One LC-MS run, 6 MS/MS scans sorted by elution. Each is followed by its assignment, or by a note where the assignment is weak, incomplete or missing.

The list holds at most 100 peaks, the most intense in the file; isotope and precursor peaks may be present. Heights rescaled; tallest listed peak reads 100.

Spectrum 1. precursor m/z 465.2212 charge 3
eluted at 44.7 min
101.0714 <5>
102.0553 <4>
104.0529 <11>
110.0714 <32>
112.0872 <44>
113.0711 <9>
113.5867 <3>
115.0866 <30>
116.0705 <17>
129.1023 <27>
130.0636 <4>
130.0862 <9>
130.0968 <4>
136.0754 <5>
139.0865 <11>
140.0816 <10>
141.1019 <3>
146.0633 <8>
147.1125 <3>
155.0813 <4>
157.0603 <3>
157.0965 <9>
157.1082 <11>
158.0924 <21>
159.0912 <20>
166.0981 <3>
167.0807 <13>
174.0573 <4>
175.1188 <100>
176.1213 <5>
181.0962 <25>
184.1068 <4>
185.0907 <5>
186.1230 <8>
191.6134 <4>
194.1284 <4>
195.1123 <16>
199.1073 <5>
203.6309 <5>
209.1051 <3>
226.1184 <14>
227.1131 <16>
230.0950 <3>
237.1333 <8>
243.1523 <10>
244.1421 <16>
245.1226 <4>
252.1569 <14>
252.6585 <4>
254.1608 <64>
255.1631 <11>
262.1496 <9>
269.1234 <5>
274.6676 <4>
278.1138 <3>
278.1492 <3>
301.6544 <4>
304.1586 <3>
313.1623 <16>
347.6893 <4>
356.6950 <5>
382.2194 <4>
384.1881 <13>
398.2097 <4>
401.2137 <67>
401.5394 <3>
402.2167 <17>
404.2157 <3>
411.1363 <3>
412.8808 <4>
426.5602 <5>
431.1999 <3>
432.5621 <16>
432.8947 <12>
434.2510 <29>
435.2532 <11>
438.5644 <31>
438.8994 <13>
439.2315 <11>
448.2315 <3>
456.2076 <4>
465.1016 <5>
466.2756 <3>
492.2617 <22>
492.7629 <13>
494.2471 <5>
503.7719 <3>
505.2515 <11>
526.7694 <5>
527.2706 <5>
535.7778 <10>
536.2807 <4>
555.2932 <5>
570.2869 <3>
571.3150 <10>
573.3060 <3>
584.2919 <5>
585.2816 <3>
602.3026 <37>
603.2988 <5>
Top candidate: SRS[Phospho]PQRPGWSR (firm, 99%)
Calculated mass: 1392.6412 Da | Matched intensity: 36% | From protein: Serine/arginine repetitive matrix protein 2 (SRRM2, Q9UQ35) | Species: Homo sapiens
Labelled peaks:
ion	m/z
y1	175.1188
imm. R-NH3	112.0872
y5	602.3026
y8^2+	492.2617
y1-NH3	158.0924
imm. W	159.0912
precursor-H3PO4^3+	432.5621
b3-H3PO4	313.1623
b2	244.1421
b2-NH3	227.1131
y8^2+ M+1	492.7629
precursor-H3PO4^3+ M+1	432.8947
y4	505.2515
y1-H2O	157.1082
y2	262.1496
y5-H2O	584.2919
y1 M+1	176.1213
y9-H3PO4^2+	526.7694
imm. Q	101.0714
y9-H3PO4^2+ M+1	527.2706
b6-H3PO4^2+	347.6893
y5^2+	301.6544
internal-PQR	382.2194
y2-NH3	245.1226
b3	411.1363
y3	448.2315
y5-NH3	585.2816
y3-NH3	431.1999

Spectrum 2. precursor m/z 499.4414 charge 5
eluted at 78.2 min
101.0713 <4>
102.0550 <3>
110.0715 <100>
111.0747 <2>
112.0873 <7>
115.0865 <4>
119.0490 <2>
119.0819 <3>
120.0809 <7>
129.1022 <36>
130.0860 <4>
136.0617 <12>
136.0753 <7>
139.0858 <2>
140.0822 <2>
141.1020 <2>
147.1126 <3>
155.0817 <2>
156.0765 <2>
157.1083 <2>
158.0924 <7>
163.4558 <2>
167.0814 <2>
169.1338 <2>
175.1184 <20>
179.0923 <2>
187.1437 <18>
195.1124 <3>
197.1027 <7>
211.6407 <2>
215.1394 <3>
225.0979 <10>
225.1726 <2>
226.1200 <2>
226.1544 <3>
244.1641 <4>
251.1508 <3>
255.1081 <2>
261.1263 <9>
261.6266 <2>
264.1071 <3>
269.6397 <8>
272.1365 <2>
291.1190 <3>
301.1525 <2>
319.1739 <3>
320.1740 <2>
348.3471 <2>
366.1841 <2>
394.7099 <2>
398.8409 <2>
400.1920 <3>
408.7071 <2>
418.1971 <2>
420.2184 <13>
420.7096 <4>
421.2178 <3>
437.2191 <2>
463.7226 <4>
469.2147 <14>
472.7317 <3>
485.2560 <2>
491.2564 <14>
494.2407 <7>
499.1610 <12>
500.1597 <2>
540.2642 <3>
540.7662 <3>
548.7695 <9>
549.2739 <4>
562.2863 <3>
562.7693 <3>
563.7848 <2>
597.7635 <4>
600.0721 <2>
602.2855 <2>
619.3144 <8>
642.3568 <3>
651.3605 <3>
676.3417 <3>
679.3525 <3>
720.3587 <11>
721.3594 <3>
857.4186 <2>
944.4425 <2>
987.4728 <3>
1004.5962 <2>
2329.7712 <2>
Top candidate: DRQS[Phospho]PLHGNHITISHTQATGSR (firm, 99%)
Calculated mass: 2492.1670 Da | Matched intensity: 57% | From protein: Glucocorticoid-induced transcript 1 protein (GLCCI1, Q86VQ1) | Species: Homo sapiens
Labelled peaks:
ion	m/z
imm. H	110.0715
y1	175.1184
internal-IT-CO	187.1437
y5	491.2564
b4-H3PO4	469.2147
y4	420.2184
y7	720.3587
internal-SH	225.0979
y6	619.3144
imm. R-NH3	112.0873
y1-NH3	158.0924
b9-H3PO4^2+	494.2407
internal-SH-CO	197.1027
imm. Q	101.0713
y9-H2O^2+	463.7226
b10-H3PO4^2+	562.7693
b3	400.1920
y3	319.1739
b9-H3PO4	987.4728
internal-IT	215.1394
y4 M+1	421.2178
y7 M+1	721.3594
b6-H3PO4	679.3525
internal-LH	251.1508
y9^2+	472.7317
b2	272.1365
b7-H3PO4^2+	408.7071
y1-H2O	157.1083
y9	944.4425
y8	857.4186
y6-H2O^2+	301.1525
y6-NH3	602.2855
b2-NH3	255.1081
b8-H3PO4^2+	437.2191
imm. H M+1	111.0747

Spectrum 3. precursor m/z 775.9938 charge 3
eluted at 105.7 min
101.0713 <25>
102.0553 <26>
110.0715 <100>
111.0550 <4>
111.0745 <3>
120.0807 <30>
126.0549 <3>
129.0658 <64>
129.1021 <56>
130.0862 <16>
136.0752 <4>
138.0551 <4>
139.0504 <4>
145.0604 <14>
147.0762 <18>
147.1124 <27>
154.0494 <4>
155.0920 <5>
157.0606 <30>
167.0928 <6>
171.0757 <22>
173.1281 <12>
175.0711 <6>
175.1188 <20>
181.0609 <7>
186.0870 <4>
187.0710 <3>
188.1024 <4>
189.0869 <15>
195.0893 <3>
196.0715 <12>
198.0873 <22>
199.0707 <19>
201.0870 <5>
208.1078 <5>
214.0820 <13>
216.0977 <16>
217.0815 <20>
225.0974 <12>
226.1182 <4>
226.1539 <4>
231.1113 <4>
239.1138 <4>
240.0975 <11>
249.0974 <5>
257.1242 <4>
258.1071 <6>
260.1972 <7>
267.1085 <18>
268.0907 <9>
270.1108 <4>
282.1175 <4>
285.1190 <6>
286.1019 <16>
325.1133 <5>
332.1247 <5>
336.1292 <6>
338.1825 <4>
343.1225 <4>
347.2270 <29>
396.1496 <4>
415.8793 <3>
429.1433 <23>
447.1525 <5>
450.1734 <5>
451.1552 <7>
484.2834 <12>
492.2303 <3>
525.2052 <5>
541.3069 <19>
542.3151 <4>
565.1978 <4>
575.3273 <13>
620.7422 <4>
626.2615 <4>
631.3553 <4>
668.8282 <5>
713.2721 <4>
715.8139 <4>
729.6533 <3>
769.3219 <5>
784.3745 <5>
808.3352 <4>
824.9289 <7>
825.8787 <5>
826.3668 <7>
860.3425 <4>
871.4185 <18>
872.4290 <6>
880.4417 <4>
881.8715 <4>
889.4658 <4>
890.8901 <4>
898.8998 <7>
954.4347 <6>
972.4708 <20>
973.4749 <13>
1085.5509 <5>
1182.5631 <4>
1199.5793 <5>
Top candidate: AGSSEFDS[Phospho]EHNLTSNEGHSLK (fair, 80%); AGSS[Phospho]EFDSEHNLTSNEGHSLK (speculative, 10%); AGS[Phospho]SEFDSEHNLTSNEGHSLK (speculative, 5%)
Positional isomers that this scan does not fully resolve.
From protein: RAS protein activator like-3 (RASAL3, Q86YV0) | Species: Homo sapiens
Labelled peaks for the first candidate:
ion	m/z
imm. H	110.0715
b2	129.0658
y1-H2O	129.1021
imm. F	120.0807
internal-SS-H2O	157.0606
y3	347.2270
y1	147.1124
imm. E	102.0553
a2	101.0713
b3-H2O	198.0873
internal-TS-H2O	171.0757
y9	972.4708
internal-SE	217.0815
internal-SE-H2O	199.0707
y5	541.3069
internal-EH	267.1085
y8	871.4185
internal-SS-CO	147.0762
y1-NH3	130.0862
b3	216.0977
internal-TS	189.0869
internal-GS	145.0604
y9 M+1	973.4749
internal-HS	225.0974
y4	484.2834
y2	260.1972
y16-H3PO4^2+	898.8998
internal-SS	175.0711
b4-H2O	285.1190
y8 M+1	872.4290
y11	1199.5793
internal-EH-H2O	249.0974
y10	1085.5509
y12^2+	668.8282
y5 M+1	542.3151
internal-HSL	338.1825
internal-EH-CO	239.1138
internal-GHS	282.1175
y14-NH3^2+	808.3352
a3	188.1024
y11-NH3	1182.5631
b2-H2O	111.0550
imm. H M+1	111.0745
internal-EG	187.0710

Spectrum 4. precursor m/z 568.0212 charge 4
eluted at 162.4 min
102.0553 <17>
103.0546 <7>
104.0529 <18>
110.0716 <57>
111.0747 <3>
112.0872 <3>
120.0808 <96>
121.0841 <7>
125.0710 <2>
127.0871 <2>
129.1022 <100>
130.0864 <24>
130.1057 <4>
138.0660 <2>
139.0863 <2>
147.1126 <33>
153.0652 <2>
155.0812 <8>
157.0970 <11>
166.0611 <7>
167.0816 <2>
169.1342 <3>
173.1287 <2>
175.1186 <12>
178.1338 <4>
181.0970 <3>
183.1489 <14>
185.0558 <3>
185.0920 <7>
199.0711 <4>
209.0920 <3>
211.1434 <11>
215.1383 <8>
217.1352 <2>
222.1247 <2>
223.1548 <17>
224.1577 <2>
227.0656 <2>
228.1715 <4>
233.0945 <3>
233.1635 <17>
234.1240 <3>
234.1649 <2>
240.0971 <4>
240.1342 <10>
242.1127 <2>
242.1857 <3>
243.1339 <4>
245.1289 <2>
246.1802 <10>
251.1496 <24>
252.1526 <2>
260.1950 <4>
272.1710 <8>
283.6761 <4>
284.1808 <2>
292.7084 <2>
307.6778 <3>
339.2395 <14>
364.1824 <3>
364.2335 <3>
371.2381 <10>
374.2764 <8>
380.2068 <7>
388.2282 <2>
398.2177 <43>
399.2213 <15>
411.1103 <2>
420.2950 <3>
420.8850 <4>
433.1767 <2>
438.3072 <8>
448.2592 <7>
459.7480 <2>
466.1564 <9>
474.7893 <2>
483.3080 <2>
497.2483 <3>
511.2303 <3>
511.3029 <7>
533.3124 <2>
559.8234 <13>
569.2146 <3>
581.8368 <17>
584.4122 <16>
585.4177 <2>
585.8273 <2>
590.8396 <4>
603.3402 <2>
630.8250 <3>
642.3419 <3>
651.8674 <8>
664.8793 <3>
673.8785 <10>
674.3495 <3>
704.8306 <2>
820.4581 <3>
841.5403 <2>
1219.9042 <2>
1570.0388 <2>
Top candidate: FLHIMEDDS[Phospho]MEEKPLKVK (firm, 99%)
Calculated mass: 2268.0571 Da | Matched intensity: 69% | From protein: Lysine-specific demethylase 5A (KDM5A, P29375) | Species: Homo sapiens
Labelled peaks:
ion	m/z
y1-H2O	129.1022
imm. F	120.0808
imm. H	110.0716
b3	398.2177
y1	147.1126
internal-LH	251.1496
y1-NH3	130.0864
imm. M	104.0529
internal-LH-CO	223.1548
a2	233.1635
imm. E	102.0553
y5	584.4122
b3 M+1	399.2213
internal-KPL	339.2395
internal-PL-CO	183.1489
internal-PL	211.1434
y2	246.1802
internal-PLKV	438.3072
y3	374.2764
b4	511.3029
imm. F M+1	121.0841
b3-H2O	380.2068
y2-H2O	228.1715
y1-H2O M+1	130.1057
internal-LK	242.1857
internal-LHI	364.2335
b5	642.3419
imm. H M+1	111.0747
internal-HIME	511.2303
internal-LH M+1	252.1526
a4	483.3080
internal-IM	245.1289
y7	841.5403
y10-H3PO4^2+	585.8273
internal-IM-CO	217.1352
y5 M+1	585.4177
y5^2+	292.7084
a2 M+1	234.1649
internal-LH-CO M+1	224.1577

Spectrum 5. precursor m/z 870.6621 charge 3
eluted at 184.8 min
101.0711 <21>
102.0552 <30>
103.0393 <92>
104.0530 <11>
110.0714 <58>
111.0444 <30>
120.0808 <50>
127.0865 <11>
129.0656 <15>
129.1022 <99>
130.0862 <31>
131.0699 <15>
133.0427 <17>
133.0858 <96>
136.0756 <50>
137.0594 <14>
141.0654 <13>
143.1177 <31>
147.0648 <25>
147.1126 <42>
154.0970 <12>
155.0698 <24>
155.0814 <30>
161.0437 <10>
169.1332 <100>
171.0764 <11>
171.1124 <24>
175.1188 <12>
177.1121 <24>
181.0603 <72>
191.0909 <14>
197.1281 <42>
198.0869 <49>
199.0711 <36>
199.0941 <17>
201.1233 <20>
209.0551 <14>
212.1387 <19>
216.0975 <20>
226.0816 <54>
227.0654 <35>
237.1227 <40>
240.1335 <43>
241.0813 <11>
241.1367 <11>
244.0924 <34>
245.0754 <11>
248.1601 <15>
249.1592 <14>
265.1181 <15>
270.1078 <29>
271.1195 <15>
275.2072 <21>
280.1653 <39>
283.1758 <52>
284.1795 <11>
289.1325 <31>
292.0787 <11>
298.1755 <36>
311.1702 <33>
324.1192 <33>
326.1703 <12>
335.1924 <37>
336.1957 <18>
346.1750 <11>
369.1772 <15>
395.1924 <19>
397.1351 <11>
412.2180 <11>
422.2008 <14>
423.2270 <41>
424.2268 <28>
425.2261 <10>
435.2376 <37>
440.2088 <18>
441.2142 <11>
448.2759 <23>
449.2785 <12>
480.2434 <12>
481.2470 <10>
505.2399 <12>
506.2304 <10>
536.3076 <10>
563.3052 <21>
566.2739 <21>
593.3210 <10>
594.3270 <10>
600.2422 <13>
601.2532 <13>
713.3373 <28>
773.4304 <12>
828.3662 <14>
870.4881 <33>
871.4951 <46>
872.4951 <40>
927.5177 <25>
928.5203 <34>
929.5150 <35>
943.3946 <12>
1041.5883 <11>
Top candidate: QDPVT[Phospho]Y[Phospho]ISETDEEDDFMC[Carbamidomethyl]KK (speculative, 30%); QDPVTY[Phospho]IS[Phospho]ETDEEDDFMC[Carbamidomethyl]KK (speculative, 30%); QDPVT[Phospho]YIS[Phospho]ETDEEDDFMC[Carbamidomethyl]KK (speculative, 15%); QDPVTYIS[Phospho]ET[Phospho]DEEDDFMC[Carbamidomethyl]KK (speculative, 10%)
Positional isomers that this scan does not fully resolve.
From protein: Replication factor C subunit 1 (RFC1, P35251) | Species: Homo sapiens
Labelled peaks for the first candidate:
ion	m/z
y1-H2O	129.1022
b2-H2O	226.0816
imm. F	120.0808
imm. Y	136.0756
y1	147.1126
y3	435.2376
b2-NH3	227.0654
b2	244.0924
b3-NH3	324.1192
y1-NH3	130.0862
imm. E	102.0552
y5	713.3373
a1	101.0711
y2	275.2072
y4	566.2739
a2	216.0975
b4	440.2088
imm. C(cam)	133.0427
b4-H2O	422.2008
y6	828.3662
y9^2+	601.2532
y7	943.3946
b4 M+1	441.2142
a4	412.2180
imm. M	104.0530

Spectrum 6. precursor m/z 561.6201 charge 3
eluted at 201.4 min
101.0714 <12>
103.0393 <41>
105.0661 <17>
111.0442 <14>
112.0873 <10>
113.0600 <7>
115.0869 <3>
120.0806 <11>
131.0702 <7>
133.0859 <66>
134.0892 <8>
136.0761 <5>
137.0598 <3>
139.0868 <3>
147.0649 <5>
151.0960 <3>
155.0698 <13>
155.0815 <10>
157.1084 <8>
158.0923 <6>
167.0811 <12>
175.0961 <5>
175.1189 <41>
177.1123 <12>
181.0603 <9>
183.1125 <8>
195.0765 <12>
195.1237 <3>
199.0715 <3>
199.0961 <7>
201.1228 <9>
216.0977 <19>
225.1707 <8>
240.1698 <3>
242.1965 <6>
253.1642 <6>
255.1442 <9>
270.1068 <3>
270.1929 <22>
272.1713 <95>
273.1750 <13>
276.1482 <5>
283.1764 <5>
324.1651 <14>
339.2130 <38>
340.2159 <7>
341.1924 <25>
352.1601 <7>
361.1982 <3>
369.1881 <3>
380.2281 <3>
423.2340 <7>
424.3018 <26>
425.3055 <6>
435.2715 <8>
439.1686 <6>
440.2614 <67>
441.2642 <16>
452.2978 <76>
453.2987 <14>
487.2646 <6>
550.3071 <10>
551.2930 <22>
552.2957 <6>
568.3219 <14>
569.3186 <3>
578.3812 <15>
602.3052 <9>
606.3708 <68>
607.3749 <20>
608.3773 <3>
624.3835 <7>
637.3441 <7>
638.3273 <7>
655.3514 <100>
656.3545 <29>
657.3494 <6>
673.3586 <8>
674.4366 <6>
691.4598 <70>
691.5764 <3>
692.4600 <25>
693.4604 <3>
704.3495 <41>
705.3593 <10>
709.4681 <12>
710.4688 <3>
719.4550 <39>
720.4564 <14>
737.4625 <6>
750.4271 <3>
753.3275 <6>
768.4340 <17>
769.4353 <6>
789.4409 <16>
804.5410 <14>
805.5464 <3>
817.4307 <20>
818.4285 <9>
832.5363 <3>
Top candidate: RLS[Phospho]LPGLLSQVS[Phospho]PR (firm, 99%)
Calculated mass: 1681.8318 Da | Matched intensity: 61% | From protein: Alsin (ALS2, Q96Q42) | Species: Homo sapiens
Labelled peaks:
ion	m/z
y6-H3PO4	655.3514
y2	272.1713
b4-H3PO4	452.2978
b6-H3PO4	606.3708
y4-H3PO4	440.2614
y1	175.1189
b6	704.3495
b7-H3PO4	719.4550
b3-H3PO4	339.2130
y6-H3PO4 M+1	656.3545
y3-H3PO4	341.1924
b2	270.1929
b6-H3PO4 M+1	607.3749
b7	817.4307
internal-SQ	216.0977
y7-H3PO4	768.4340
y4-H3PO4 M+1	441.2642
a7	789.4409
b4-H3PO4 M+1	453.2987
y5-H3PO4	568.3219
b7-H3PO4 M+1	720.4564
b5^2+	324.1651
y2 M+1	273.1750
imm. Q	101.0714
imm. R-NH3	112.0873
b6 M+1	705.3593
internal-PG	155.0815
y2-NH3	255.1442
b7 M+1	818.4285
internal-LS	201.1228
internal-LS-H2O	183.1125
y1-H2O	157.1084
b3-H3PO4 M+1	340.2159
y7-H3PO4 M+1	769.4353
y6	753.3275
y3	439.1686
b2-NH3	253.1642
y1-NH3	158.0923
a2	242.1965
b12-H3PO4^2+	657.3494
b8-H3PO4	832.5363
b6-H3PO4 M+2	608.3773

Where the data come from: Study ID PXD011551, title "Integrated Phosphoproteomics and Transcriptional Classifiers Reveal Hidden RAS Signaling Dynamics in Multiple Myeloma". The sample material stems from Homo sapiens. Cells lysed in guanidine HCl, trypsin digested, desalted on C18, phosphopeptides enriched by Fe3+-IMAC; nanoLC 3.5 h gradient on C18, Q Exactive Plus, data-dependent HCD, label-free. The sample was digested using trypsin. Data were collected with HCD fragmentation on Q Exactive Plus.